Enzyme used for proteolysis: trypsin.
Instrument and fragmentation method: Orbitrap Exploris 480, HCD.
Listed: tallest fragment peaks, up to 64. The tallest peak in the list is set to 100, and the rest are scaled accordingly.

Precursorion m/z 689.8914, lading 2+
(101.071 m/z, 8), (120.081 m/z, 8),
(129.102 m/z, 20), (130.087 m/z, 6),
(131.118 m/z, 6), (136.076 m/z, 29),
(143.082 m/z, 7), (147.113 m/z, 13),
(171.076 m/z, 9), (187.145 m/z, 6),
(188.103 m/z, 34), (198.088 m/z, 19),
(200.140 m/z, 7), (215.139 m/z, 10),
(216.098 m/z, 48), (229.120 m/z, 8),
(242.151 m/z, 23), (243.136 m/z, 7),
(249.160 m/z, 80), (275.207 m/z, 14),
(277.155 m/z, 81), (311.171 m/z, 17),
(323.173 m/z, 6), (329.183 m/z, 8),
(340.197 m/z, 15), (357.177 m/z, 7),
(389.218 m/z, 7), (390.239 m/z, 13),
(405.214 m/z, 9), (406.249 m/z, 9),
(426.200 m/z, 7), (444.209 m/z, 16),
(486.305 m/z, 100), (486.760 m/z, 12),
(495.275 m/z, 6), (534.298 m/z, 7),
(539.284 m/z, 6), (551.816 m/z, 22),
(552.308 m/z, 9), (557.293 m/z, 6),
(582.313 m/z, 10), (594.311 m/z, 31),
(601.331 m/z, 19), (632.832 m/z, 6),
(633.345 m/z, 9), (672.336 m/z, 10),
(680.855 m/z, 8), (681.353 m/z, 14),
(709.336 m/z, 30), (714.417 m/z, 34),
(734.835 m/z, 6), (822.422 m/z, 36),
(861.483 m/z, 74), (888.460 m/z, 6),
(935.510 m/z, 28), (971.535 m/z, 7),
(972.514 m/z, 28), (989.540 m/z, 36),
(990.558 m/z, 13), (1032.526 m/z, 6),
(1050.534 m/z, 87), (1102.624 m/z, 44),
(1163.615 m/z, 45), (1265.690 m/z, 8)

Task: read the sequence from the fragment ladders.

The 2+ precursor at m/z 689.8914 corresponds to a neutral mass of 1377.768 Da.

From a start of water plus a proton (19.018), the y ions read from the C-terminal end:
y1 147.113: +128.095 = K
y2 275.207: +128.094 = K
y4 486.305: +211.098 = a gap (could be N + P, in either order)
y5 601.331: +115.026 = D
y6 714.417: +113.086 = L/I
y7 861.483: +147.066 = F
y8 989.540: +128.057 = Q
y9 1102.624: +113.084 = L/I
y10 1265.690: +163.066 = Y
MH+ minus the last y ion: 113.09 = L/I

From a start of one proton (1.007), the b ions read from the N-terminal end:
b2 277.155: +276.148 = a gap (could be L/I + Y, in either order)
b3 390.239: +113.084 = L/I

Putting the steps together: LYLQFLD[211.098]KK. This is not a full sequence. Mass does not tell L from I, so L stands for either.

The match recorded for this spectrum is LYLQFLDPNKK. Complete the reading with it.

PN weighs 211.096, for the gap of 211.098.
Its calculated mass is 1377.766 Da, and the precursor gives 1377.768.

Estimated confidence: confident, 99%
Interpreted peaks: imm Q at 101.07; imm F at 120.08; y1-H2O at 129.10; y1-NH3 at 130.09; imm Y at 136.08; y1 at 147.11; int(LD) at 229.12; int(LQ) at 242.15; a2 at 249.16; y2 at 275.21; b2 at 277.16; int(PNK) at 340.20; int(LQF) at 389.22; b3 at 390.24; int(YLQ) at 405.21; y4 at 486.31; y8-NH3++ at 486.76; y8++ at 495.28; y9++ at 551.82; y5 at 601.33; y10++ at 633.35; y6 at 714.42; y7 at 861.48; y8-H2O at 971.54; b8-H2O at 972.51; y8 at 989.54; y9 at 1102.62; y10 at 1265.69
Probably mixed in: NTIDLIDGMMKK, charge 2, m/z 689.86; its peaks: b2 at 216.10; b3 at 329.18; y3 at 406.25; b4 at 444.21; b5 at 557.29; y5 at 594.31; y6 at 709.34; y7 at 822.42; y8 at 935.51; y9 at 1050.53; y10 at 1163.62